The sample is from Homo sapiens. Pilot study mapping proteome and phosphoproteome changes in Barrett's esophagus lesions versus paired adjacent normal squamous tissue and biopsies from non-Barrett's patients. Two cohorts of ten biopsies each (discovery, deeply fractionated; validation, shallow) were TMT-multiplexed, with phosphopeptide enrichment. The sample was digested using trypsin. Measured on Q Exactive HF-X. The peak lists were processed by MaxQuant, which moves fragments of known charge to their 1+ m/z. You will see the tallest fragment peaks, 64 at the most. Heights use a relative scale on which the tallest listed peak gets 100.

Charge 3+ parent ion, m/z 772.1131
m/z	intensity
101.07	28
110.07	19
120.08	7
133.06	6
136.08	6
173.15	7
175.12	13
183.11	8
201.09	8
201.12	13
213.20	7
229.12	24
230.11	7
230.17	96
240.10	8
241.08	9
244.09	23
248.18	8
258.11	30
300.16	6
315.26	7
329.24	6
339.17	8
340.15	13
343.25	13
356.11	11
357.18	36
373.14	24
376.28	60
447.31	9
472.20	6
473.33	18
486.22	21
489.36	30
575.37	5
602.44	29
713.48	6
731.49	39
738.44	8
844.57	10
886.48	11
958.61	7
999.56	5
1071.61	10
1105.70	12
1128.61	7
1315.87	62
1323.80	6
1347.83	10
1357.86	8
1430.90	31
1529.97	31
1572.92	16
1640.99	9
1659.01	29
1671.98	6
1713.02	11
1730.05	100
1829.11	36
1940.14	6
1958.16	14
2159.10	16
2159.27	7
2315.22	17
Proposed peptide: LDQEVAEVDK[TMT6plex]NIELLK[TMT6plex]
Certainty: 0.99
Not ruled out: none found
Elemental formula: C97[13C]8H178N22[15N]2O33
Monoisotopic mass: 2313.3197 Da
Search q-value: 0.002
Neutral mass: 2313.317 Da
Peak assignments: 101.07 is imm(Q); 201.09 is AE internal; 201.12 is a2; 229.12 is b2; 230.11 is QE-CO internal; 230.17 is intact tag; 240.10 is QE-H2O internal; 244.09 is DQ internal; 258.11 is QE internal; 300.16 is EVA internal; 339.17 is b3-H2O; 340.15 is b3-NH3; 357.18 is b3; 373.14 is DQE internal; 376.28 is y1; 472.20 is DQEV internal; 486.22 is b4; 489.36 is y2; 602.44 is y3; 713.48 is y4-H2O; 731.49 is y4; 844.57 is y5; 958.61 is y6; 1315.87 is y7; 1430.90 is y8; 1529.97 is y9; 1640.99 is y10-H2O; 1659.01 is y10; 1713.02 is y11-NH3; 1730.05 is y11; 1829.11 is y12; 1940.14 is y13-H2O; 1958.16 is y13